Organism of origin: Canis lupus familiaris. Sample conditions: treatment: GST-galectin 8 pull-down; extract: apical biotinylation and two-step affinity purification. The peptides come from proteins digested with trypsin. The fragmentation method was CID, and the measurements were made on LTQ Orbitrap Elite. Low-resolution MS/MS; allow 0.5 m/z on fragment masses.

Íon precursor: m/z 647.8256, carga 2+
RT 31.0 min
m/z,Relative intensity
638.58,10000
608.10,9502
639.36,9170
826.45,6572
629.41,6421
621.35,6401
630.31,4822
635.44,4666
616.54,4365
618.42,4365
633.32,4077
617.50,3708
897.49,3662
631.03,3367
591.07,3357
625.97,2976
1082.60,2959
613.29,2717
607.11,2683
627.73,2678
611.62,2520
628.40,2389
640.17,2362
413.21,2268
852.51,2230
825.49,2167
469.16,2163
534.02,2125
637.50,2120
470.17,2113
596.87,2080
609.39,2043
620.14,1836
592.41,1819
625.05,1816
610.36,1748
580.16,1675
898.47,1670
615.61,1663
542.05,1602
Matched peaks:
ion	m/z
b5+	469.16
y10++	542.05
b7-H2O+	637.50
precursor-H2O++	638.58
b9+	825.49
y7+	826.45
y8+	897.49
y8+ isotope	898.47
y10+	1082.60
First choice: LVNAAGEAVYC[Carbamidomethyl]K (confident, 99%)
PTMs: carbamidomethylation on C11
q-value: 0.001
Protein: Catalase (CAT, O97492)
Position in protein: 222-233